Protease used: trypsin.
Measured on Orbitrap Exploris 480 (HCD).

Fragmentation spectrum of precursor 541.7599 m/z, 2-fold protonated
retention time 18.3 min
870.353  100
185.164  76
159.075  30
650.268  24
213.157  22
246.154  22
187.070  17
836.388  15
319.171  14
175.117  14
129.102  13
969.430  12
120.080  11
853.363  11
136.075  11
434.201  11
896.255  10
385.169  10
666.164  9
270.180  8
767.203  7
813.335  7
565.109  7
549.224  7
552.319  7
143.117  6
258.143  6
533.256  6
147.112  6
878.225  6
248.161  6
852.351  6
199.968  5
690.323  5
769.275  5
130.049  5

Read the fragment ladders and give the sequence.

Charge 2+ and m/z 541.7599 put the neutral mass of the precursor at 1081.505 Da.

y series, read from the C-terminus, beginning at water plus a proton (19.018):
y1 175.117: +156.099 = R
y3 319.171: +144.054 = a gap consistent with G + S
y4 434.201: +115.030 = D
y5 549.224: +115.023 = D
y6 650.268: +101.044 = T
y7 813.335: +163.067 = Y
y8 870.353: +57.018 = G
y9 969.430: +99.077 = V
Intact peptide (MH+) less the final y ion: 113.08 = L/I

Reading from the N-terminal end, the b series starts at a proton (1.007):
b2 213.157: +212.150 = a gap consistent with L/I + V
b3 270.180: +57.023 = G

That gives LVGYTDD<gap 144.054>R; these steps do not settle the rest. Leu and Ile weigh the same, so both are written L.

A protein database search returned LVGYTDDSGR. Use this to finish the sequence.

Gap 144.054 -> SG (144.053)
Total: 1081.504 Da calculated, 1081.505 Da from the precursor.

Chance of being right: 99%
Annotation: 870.353 (y8); 185.164 (a2); 650.268 (y6); 213.157 (b2); 319.171 (y3); 175.117 (y1); 969.430 (y9); 136.075 (imm. Y); 434.201 (y4); 270.180 (b3); 813.335 (y7); 549.224 (y5); 852.351 (y8-H2O)